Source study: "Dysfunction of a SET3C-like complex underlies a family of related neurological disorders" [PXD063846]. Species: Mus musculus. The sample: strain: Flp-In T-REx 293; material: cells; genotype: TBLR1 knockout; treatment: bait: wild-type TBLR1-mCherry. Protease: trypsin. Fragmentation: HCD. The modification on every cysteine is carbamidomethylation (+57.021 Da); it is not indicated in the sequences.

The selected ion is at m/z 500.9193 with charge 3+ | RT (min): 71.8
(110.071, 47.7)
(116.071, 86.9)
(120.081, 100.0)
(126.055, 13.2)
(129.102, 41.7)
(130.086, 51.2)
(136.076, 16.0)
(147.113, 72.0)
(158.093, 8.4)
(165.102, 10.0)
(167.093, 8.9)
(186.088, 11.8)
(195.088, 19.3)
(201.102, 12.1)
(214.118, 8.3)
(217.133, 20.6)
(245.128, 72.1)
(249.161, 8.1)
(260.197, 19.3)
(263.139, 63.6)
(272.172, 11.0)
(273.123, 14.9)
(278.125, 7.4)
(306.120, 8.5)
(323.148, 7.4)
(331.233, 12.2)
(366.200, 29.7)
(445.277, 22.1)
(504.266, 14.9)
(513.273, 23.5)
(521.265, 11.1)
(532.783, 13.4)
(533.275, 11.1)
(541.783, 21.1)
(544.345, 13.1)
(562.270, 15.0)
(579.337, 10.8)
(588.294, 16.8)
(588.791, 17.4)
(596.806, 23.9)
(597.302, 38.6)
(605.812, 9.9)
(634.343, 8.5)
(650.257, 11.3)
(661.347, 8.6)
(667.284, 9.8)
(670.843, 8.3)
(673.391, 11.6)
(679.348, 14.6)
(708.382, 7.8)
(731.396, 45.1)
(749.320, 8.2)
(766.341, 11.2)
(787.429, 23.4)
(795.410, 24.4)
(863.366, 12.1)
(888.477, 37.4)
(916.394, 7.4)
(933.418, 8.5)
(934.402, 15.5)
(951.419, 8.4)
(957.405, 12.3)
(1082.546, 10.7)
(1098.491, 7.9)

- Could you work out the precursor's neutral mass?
  1499.736 Da, found by subtracting 1.00728 from the m/z and multiplying the difference by 3.

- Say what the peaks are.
  147.113 is y1+ +K | 260.197 is y2+ +I | 331.233 is y3+ +A | 445.277 is y4+ +N | 544.345 is y5+ +V | 673.391 is y6+ +E | 787.429 is y7+ +N | 888.477 is y8+ +T | 513.273 is y9++ +H | 541.783 is y10++ +G | 605.812 is y11++ +Q | 679.348 is y12++ +F | 957.405 is b8+ | 129.102 is y1-H2O+ | 130.086 is y1-NH3+ | 504.266 is y9-H2O++ | 532.783 is y10-H2O++ | 533.275 is y10-NH3++ | 596.806 is y11-H2O++ | 597.302 is y11-NH3++ | 273.123 is b2-H2O+ | 116.071 is a1+ | 263.139 is a2+ | 158.093 is int(QG-CO) | 167.093 is int(GH-CO) | 186.088 is int(QG) | 195.088 is int(GH) | 214.118 is int(VN) | 323.148 is int(QGH) | 110.071 is imm H | 120.081 is imm F

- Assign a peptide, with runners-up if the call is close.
  #1 (+42.01)-TFQGHTNEVNAIK [90%]